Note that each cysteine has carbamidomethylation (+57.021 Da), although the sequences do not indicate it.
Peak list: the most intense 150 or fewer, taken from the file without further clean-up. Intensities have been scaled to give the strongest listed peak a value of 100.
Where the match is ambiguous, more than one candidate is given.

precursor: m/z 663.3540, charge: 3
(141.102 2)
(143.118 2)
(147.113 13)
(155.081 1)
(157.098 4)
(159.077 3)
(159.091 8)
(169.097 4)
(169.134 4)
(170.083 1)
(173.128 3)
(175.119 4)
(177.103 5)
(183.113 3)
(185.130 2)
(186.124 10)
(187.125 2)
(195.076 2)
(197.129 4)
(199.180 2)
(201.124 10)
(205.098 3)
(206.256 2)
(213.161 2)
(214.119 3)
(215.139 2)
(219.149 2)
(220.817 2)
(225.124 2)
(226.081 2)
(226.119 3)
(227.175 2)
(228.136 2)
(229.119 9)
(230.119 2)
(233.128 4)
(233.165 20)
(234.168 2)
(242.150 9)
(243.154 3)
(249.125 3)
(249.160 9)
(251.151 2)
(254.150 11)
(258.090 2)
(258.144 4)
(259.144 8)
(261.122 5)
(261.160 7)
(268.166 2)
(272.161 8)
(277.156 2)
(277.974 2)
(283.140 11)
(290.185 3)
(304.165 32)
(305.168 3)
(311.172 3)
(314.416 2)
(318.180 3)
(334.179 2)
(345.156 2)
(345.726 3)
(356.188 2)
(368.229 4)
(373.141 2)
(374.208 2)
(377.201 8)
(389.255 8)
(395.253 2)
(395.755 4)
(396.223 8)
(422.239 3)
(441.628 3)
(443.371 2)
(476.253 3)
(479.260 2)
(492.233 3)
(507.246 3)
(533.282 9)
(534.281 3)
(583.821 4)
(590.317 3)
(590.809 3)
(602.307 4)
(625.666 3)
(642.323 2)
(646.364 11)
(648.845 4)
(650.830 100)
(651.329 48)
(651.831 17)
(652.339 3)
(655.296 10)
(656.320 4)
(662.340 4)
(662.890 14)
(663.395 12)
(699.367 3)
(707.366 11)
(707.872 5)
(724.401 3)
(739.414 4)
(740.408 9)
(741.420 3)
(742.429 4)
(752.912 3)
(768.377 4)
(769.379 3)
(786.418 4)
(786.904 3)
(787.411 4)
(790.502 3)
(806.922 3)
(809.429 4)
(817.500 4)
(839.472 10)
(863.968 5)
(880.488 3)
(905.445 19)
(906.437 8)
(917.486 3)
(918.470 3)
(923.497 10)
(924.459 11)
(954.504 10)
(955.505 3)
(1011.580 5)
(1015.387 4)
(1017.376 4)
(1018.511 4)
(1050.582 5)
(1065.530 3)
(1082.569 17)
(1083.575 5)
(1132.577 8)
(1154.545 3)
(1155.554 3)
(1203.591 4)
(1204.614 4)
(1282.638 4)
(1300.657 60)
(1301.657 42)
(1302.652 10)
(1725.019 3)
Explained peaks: 650.830: y11++; 1300.657: y11; 651.329: y11++ isotope; 1301.657: y11 isotope; 304.165: b3; 233.165: int FI-CO; 905.445: y7; 651.831: y11++ 2nd isotope; 147.113: y1; 283.140: int PAN; 707.366: y12++; 254.150: int ISA-H2O; 646.364: int PANIHI; 1302.652: y11 2nd isotope; 655.296: y5; 201.124: int IS; 533.282: int PANIH; 740.408: b14-NH3++; 249.160: int IY-CO; 272.161: int ISA; 396.223: int IPAN; 377.201: y3; 1132.577: y9; 261.160: int FI; 177.103: int GF-CO; 707.872: y12++ isotope; 258.144: y2-H2O; 157.098: b2; 1282.638: y11-H2O; 602.307: y10++; 1203.591: y10; 786.418: y14++; 169.097: int PA; 768.377: y6; 1018.511: y8; 159.077: int SA; 652.339: y11++ 3rd isotope; 492.233: y4; 769.379: y6 isotope; 183.113: int IS-H2O; 305.168: b3 isotope; 173.128: int IS-CO; 318.180: int GFI; 205.098: int GF; 534.281: int PANIH isotope; 251.151: int IH; 642.323: y11-NH3++; 277.156: int IY; 141.102: int PA-CO; 234.168: int FI-CO isotope; 185.130: int AI; 228.136: int NI
Peptide matches:
1. VGFISAIPANIHIYDTEK [99%]
Mods: none
Chemical formula: C92H142N22O27
Theoretical neutral mass: 1987.0415 Da
Precursor error: -0.7 ppm
Cleavages seen: 14 of 17
Source protein: Glycylpeptide N-tetradecanoyltransferase 1 (NMT1, P30419)

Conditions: The sample was sourced from Homo sapiens. Experimental condition: run type: fraction series; strain: Hep3B; material: cells; health: hepatocellular carcinoma; method: Q Exactive, data-dependent LC-MS/MS; fraction: fraction 15. Fragmentation method: HCD.